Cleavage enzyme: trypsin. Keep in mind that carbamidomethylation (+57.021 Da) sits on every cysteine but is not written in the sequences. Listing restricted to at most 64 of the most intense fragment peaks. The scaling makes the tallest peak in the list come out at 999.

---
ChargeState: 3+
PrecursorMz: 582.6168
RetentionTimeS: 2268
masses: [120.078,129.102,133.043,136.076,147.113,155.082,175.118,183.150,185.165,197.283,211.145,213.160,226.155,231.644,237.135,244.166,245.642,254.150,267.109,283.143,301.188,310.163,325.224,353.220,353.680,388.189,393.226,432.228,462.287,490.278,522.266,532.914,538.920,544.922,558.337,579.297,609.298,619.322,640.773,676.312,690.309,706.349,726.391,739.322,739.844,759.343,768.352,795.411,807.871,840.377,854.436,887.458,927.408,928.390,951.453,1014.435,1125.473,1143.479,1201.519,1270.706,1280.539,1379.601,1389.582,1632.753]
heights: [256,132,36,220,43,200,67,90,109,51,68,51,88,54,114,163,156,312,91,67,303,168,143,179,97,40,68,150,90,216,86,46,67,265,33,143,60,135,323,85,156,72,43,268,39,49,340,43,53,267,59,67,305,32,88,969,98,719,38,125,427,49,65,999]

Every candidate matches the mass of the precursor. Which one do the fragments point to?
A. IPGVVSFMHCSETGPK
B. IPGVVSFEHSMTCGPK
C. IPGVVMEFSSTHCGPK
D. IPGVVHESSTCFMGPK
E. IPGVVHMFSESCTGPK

D
Matched b and y ions per candidate: 11 for A, 11 for B, 12 for C, 18 for D and 12 for E.

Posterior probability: 99%
What each peak is: [(129.10, "y1-18"), (133.04, "Imm-C(cam)"), (147.11, "y1"), (155.08, "int PG"), (183.15, "a2"), (211.15, "b2"), (226.16, "y2-18"), (237.14, "int VH"), (244.17, "y2"), (254.15, "int PGV"), (267.11, "int HE"), (301.19, "y3"), (353.22, "int PGVV"), (393.23, "int GVVH"), (432.23, "y4"), (490.28, "int PGVVH"), (544.92, "y15(3+)"), (579.30, "y5"), (619.32, "int PGVVHE"), (640.77, "y11(2+)"), (690.31, "y12(2+)"), (739.32, "y6"), (739.84, "y13(2+)"), (759.34, "y14-18(2+)"), (768.35, "y14(2+)"), (807.87, "y15-18(2+)"), (840.38, "y7"), (927.41, "y8"), (1014.44, "y9"), (1125.47, "y10-18"), (1143.48, "y10"), (1280.54, "y11"), (1379.60, "y12"), (1632.75, "y15")]